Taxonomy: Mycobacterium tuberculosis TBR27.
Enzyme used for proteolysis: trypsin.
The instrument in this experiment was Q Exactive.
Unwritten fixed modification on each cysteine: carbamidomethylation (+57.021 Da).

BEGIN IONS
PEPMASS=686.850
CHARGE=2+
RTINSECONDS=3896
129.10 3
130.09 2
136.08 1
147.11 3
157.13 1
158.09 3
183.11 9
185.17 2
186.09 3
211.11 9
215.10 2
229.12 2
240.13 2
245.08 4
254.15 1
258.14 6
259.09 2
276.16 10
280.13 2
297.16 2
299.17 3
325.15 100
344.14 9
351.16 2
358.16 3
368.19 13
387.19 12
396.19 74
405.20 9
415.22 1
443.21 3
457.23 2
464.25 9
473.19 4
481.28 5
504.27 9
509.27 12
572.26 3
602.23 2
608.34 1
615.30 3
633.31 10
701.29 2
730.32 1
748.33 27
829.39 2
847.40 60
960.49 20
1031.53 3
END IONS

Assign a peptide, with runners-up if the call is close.
#1 QVNAIVDEVEEK, 99%

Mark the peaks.
mz,ion
129.10,y1-18
130.09,y1-17
147.11,y1
158.09,internal NA-28
186.09,internal NA
211.11,b2-17
215.10,internal VD
229.12,internal EV
245.08,internal DE
258.14,y2-18
259.09,internal EE
276.16,y2
299.17,internal NAI
325.15,b3-17
344.14,internal VDE
358.16,internal EVE
387.19,y3-18
396.19,b4-17
405.20,y3
443.21,internal VDEV
457.23,internal IVDE
473.19,internal DEVE
504.27,y4
509.27,b5-17
608.34,b6-17
615.30,y5-18
633.31,y5
748.33,y6
829.39,y7-18
847.40,y7
960.49,y8
1031.53,y9